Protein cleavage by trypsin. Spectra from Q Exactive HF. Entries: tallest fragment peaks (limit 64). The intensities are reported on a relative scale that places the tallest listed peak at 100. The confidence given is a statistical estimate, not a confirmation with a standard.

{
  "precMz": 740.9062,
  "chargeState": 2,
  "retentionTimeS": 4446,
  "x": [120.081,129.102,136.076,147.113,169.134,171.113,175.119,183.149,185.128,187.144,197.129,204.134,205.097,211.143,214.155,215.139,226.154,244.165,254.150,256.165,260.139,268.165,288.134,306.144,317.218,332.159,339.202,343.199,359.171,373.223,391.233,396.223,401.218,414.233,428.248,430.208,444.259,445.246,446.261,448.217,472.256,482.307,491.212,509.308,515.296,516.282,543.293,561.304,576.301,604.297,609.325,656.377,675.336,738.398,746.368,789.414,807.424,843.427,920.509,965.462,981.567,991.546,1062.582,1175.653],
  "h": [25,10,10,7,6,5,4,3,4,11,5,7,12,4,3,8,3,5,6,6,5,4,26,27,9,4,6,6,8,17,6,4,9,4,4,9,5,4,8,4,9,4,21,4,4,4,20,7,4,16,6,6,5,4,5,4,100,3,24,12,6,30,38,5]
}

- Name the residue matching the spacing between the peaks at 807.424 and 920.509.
  The separation is 113.085, consistent with leucine or isoleucine (L/I) at residue mass 113.084.

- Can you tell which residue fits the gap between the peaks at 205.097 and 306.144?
  Observed difference: 101.047. Matching residue: threonine (T). Residue mass: 101.048.

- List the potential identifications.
  FGTIAAIPTYEIGK (confidence 99%)

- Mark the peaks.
  147.113 y1; 204.134 y2; 317.218 y3; 446.261 y4; 609.325 y5; 807.424 y7; 920.509 y8; 991.546 y9; 1062.582 y10; 205.097 b2; 306.144 b3; 561.304 b6; 129.102 y1-H2O; 428.248 y4-H2O; 789.414 y7-H2O; 288.134 b3-H2O; 401.218 b4-H2O; 472.256 b5-H2O; 543.293 b6-H2O; 656.377 b7-H2O; 171.113 int(IG); 183.149 int(IP-CO); 185.128 int(IA); 187.144 int(TI-CO); 197.129 int(TI-H2O); 211.143 int(IP); 215.139 int(TI); 256.165 int(IAA); 343.199 int(GTIA); 491.212 int(PTYE); 604.297 int(PTYEI); 120.081 imm(F); 136.076 imm(Y)

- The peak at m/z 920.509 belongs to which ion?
  m/z 920.509: y8, the last 8 residues (IPTYEIGK), charge 1+.

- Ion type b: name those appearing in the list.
  b2, b3 and b6.

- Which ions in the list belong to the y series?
  y1, y2, y3, y4, y5, y7, y8, y9 and y10.